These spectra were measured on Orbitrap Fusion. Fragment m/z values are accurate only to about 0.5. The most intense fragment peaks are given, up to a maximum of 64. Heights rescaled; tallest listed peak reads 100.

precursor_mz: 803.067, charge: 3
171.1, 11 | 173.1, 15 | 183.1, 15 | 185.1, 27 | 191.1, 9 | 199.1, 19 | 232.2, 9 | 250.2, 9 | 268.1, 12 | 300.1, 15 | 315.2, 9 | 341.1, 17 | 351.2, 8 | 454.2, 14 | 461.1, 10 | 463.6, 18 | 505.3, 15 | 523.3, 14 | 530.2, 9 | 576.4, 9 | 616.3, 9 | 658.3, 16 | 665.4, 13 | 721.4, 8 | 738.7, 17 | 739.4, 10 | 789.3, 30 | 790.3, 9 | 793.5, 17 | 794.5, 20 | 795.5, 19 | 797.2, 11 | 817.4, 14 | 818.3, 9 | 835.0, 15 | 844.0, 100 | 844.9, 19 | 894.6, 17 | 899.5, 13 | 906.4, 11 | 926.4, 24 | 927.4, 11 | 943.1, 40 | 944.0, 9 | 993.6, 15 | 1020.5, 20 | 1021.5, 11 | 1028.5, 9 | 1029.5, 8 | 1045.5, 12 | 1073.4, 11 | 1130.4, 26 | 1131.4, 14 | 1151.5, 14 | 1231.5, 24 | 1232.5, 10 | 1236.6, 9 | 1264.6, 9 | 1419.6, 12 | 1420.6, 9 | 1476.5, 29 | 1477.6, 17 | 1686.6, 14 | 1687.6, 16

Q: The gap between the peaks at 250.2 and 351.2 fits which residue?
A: The two peaks differ by 101.0; this matches threonine (T), residue mass 101.0.

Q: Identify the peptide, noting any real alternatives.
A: K[Label:13C(6)15N(2)]LTATPTPLGGMTGFHMQTEDR[Label:13C(6)15N(4)] (99%)

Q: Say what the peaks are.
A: y15^2 = 844.0, y17^2 = 943.1, y6 = 789.3, y13 = 1476.5, y1 = 185.1, y9 = 1130.4, y10 = 1231.5, y7 = 926.4, y13^2 = 738.7, y13 13C = 1477.6, y16^2 = 894.6, y5 = 658.3, y15 13C = 1687.6, y2 = 300.1, b5-18 = 505.3, y18^2 = 993.6, y15-18^2 = 835.0, b5 = 523.3, y15 = 1686.6, y9 13C = 1131.4, b11 or b20-18^2 = 1045.5, y12 = 1419.6, y8 = 1073.4, y7 13C = 927.4, p-18^3 = 797.2, y10 13C = 1232.5, b2-18 = 232.2, b2 = 250.2, y10^2 = 616.3, y4 = 530.2, y12 13C = 1420.6, y6 13C = 790.3, b7 = 721.4, b3 = 351.2

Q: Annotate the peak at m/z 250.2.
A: The signal at m/z 250.2 is annotated b2: the first 2 residues (KL), charge 1+.

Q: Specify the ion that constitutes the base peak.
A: m/z 844.0 is assigned as y15^2, that is, the last 15 residues (PLGGMTGFHMQTEDR), charge 2+.

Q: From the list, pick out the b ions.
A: b2, b3, b5 and b7.

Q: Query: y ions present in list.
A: y1, y2, y4, y5, y6, y7, y8, y9, y10, y12, y13, y15, y16, y17 and y18.